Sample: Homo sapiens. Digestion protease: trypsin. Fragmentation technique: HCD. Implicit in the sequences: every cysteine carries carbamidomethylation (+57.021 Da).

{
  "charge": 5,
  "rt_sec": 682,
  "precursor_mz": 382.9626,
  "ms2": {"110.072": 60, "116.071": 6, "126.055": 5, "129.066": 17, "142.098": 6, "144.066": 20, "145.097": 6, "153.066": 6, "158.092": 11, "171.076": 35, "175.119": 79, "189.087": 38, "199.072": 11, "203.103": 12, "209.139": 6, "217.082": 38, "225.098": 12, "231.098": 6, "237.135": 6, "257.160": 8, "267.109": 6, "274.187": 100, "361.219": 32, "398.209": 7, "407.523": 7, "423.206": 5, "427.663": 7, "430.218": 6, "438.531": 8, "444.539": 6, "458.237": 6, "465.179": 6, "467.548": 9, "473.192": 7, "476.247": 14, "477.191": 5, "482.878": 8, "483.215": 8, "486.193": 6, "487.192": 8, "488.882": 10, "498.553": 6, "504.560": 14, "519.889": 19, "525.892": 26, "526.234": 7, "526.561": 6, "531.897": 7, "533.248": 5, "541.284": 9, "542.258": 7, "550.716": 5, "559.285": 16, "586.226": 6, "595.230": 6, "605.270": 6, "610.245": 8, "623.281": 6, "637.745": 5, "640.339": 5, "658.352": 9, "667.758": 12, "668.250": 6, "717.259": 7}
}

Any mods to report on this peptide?
Yes, the following: oxidation on M12.

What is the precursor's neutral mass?
Applying (m/z − 1.00728) × 5 yields 1909.777 Da.

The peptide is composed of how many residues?
It contains 16 residues.

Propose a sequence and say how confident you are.
TDTEDEHSHHVM[+15.9949]DSVR - 90%

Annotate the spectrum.
110.072 imm H, 158.092 y1-NH3, 175.119 y1, 189.087 a2, 199.072 b2-H2O, 203.103 int TE-CO, 209.139 int HV-CO, 217.082 b2, 225.098 int HS, 231.098 int TE, 237.135 int HV, 257.160 y2-NH3, 267.109 int EH, 274.187 y2, 361.219 y3, 407.523 y10 3+, 458.237 y4-H2O, 476.247 y4, 488.882 y12 3+, 531.897 y13 3+, 533.248 y9-H2O 2+, 542.258 y9 2+, 559.285 y5-CH4SO, 586.226 b10-H2O 2+, 595.230 b10 2+, 605.270 y5-H2O, 623.281 y5, 658.352 y6-CH4SO

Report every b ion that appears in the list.
b2 and b10.

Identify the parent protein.
Tetratricopeptide repeat protein 5 (TTC5, Q8N0Z6), residues 151 to 166.

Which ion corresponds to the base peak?
The signal at m/z 274.187 corresponds to y2, namely the last 2 residues (VR), charge 1+.

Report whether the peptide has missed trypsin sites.
Zero.